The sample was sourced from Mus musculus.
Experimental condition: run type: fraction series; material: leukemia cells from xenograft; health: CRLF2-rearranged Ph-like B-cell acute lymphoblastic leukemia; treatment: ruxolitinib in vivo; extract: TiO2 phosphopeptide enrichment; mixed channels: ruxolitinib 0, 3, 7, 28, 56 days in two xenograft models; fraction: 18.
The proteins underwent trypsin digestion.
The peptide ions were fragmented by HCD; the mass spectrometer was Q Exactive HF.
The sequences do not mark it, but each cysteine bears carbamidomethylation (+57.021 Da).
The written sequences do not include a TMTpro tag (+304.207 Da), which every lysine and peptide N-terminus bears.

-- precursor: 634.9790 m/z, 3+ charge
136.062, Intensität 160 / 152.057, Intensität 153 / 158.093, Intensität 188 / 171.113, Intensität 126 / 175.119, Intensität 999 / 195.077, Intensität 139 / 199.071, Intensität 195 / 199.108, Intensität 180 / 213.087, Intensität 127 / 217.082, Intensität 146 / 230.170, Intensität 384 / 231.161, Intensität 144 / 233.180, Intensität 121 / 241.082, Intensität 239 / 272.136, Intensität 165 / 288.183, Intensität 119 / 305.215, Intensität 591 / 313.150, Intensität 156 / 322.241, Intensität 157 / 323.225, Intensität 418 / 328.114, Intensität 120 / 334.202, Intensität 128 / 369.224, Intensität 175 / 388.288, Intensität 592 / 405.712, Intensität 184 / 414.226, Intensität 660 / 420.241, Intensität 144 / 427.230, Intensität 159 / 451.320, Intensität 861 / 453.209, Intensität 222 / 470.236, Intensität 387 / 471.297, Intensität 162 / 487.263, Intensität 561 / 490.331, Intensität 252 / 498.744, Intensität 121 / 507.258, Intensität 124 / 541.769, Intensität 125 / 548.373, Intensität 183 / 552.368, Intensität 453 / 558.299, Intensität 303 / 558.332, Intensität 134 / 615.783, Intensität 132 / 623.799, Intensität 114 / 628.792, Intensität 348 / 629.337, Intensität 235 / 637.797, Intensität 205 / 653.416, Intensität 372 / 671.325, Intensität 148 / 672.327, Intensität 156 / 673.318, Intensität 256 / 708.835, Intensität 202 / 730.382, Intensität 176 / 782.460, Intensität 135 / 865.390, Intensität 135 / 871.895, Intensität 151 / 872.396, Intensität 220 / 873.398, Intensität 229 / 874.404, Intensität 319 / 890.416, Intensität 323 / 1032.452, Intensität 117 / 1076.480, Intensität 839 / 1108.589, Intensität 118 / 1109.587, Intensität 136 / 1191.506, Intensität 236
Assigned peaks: 158.09 [y_1-17], 171.11 [internal PT-28], 175.12 [y_1], 199.11 [internal PT], 231.16 [b_1^2+], 272.14 [y_2-17], 288.18 [b_2^2+], 305.22 [tag ion], 313.15 [internal PTN], 405.71 [b_4-17^2+], 414.23 [b_4^2+], 470.24 [y_4-17], 487.26 [y_4], 498.74 [b_6-17^2+], 507.26 [b_6^2+], 558.30 [y_5], 558.33 [b_2-17], 628.79 [b_8-18^2+], 629.34 [y_6], 637.80 [b_8^2+], 673.32 [b_9^2+], 708.84 [b_10^2+], 730.38 [y_7], 890.42 [y_8], 1076.48 [y_10], 1191.51 [y_11]
Putative peptide: RNHDGECTAAPTNR (confidence 0.99)
Modifications: only the fixed ones
Formula: C69[13C]7H124N26[15N]2O27S
Theoretical neutral mass: 1901.9087 Da
Precursor mass error: +3.4 ppm
Matched intensity: 49%
Backbone bonds with an ion: 10 of 13
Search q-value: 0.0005
Protein match: Nuclear pore complex protein Nup160 (Nup160, Q9Z0W3)
Organism: Mus musculus
Stretches of unproven order: G5-E6, P11-N13